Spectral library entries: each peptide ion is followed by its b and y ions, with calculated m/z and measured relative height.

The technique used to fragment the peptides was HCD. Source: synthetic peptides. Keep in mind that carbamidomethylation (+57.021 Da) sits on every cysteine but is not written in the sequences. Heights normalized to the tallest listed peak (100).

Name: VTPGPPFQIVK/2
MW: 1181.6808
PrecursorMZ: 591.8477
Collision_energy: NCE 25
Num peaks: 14
147.11 1 y1
201.12 5 b2
246.18 1 y2
355.20 1 b4
359.27 1 y3
414.75 15 y7^2+
443.26 1 y8^2+
491.79 100 y9^2+
542.31 4 y10^2+
634.39 1 y5
731.45 2 y6
828.50 4 y7
885.52 4 y8
982.57 12 y9

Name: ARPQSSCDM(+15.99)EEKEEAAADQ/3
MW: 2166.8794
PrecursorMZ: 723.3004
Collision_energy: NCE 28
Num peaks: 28
147.08 100 y1
228.15 29 b2
262.10 90 y2
333.14 18 y3
404.18 5 y4
451.69 3 b8^2+
453.26 8 b4
475.21 2 y5
525.21 5 b9^2+
540.29 6 b5
589.73 4 b10^2+
627.32 8 b6
654.25 4 b11^2+
718.30 5 b12^2+
782.82 20 b13^2+
787.35 8 b7
847.34 32 b14^2+
861.39 2 y8
882.86 38 b15^2+
902.38 20 b8
918.38 37 b16^2+
953.90 30 b17^2+
990.44 3 y9
1011.41 65 b18^2+
1049.41 10 b9
1178.46 11 b10
1307.50 26 b11
1435.59 3 b12

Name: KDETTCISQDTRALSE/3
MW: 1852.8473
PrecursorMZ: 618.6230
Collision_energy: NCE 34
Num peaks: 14
148.06 100 y1
235.09 50 y2
244.13 15 b2
373.17 6 b3
468.21 6 b8^2+
575.27 9 b5
676.36 33 y6
718.33 10 b12^2+
735.30 28 b6
753.85 4 b13^2+
791.39 28 y7
848.38 9 b7
919.45 13 y8
1006.48 17 y9

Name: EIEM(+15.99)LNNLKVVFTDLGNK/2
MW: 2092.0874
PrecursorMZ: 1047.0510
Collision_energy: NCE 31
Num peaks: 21
147.11 20 y1
243.13 10 b2
261.16 38 y2
318.18 73 y3
372.18 19 b3
431.26 100 y4
519.21 21 b4
546.29 32 y5
632.30 9 b5
647.34 46 y6
794.40 77 y7
893.47 64 y8
925.99 19 y16^2+
973.47 25 b8
992.54 49 y9
1120.64 40 y10
1200.63 10 b10
1233.72 18 y11
1299.70 9 b11
1347.76 18 y12
1461.81 21 y13

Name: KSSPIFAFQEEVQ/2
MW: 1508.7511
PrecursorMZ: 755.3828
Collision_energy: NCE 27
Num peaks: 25
147.08 100 y1
216.13 3 b2
246.14 50 y2
303.17 7 b3
366.21 1 b7^2+
375.19 4 y3
400.22 1 b4
439.74 2 b8^2+
503.77 4 b9^2+
513.30 23 b5
568.29 16 b10^2+
632.29 8 y5
632.81 19 b11^2+
660.37 23 b6
682.35 5 b12^2+
731.41 35 b7
779.36 8 y6
850.39 3 y7
878.48 19 b8
997.46 4 y8
1006.54 13 b9
1135.58 13 b10
1207.60 2 y10
1264.62 32 b11
1363.69 25 b12

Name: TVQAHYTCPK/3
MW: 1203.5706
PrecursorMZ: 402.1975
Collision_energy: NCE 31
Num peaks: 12
147.11 31 y1
201.12 23 b2
244.17 67 y2
403.19 100 y6^2+
404.20 35 y3
438.71 38 y7^2+
502.73 27 y8^2+
505.24 39 y4
552.27 41 y9^2+
668.31 75 y5
805.37 50 y6
876.40 19 y7

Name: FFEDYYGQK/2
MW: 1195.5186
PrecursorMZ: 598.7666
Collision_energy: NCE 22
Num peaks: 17
147.11 5 y1
275.17 2 y2
295.14 68 b2
329.66 1 y5^2+
332.19 11 y3
424.19 11 b3
451.70 1 y7^2+
495.26 9 y4
525.23 14 y8^2+
539.21 5 b4
658.32 10 y5
702.28 2 b5
773.35 27 y6
865.34 2 b6
902.39 100 y7
922.36 1 b7
1049.46 16 y8